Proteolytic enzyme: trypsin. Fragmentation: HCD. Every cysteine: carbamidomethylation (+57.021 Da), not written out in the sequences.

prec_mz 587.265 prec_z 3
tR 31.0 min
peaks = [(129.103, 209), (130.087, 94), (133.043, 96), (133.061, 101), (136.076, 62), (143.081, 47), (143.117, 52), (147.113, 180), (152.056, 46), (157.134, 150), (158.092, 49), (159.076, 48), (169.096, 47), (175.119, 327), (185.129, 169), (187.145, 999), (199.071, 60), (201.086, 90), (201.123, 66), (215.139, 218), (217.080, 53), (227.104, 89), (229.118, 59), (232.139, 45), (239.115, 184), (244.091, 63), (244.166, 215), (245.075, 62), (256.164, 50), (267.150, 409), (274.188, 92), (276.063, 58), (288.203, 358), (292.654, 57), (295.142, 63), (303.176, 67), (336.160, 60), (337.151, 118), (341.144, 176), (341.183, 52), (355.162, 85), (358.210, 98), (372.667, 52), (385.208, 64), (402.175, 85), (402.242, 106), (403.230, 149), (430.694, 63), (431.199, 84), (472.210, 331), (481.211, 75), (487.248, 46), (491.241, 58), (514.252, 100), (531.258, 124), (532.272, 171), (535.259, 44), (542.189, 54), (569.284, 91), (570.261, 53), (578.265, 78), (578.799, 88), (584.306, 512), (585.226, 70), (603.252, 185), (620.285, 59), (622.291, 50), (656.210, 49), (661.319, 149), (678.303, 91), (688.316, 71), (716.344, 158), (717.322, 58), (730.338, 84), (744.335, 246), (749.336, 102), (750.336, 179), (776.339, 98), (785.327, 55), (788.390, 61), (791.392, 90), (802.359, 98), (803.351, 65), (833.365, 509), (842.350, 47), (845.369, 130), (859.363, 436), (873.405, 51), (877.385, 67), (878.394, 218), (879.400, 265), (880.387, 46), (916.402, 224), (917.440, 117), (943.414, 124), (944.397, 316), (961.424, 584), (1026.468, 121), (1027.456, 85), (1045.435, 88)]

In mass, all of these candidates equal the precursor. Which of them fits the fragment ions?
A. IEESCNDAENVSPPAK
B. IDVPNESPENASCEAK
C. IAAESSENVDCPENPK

C - IAAESSENVDCPENPK. b and y ions that find a matching peak: 2 for A, 2 for B and 14 for C.

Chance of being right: 99%
Fragment annotation:
147.113: y1
244.166: y2
358.210: y3
487.248: y4
584.306: y5
292.654: y5^2
744.335: y6
372.667: y6^2
859.363: y7
185.129: b2
256.164: b3
385.208: b4
688.316: b7
802.359: b8
129.103: y1-H2O
130.087: y1-NH3
341.183: y3-NH3
785.327: b8-NH3
157.134: a2
133.043: imm. C(cam)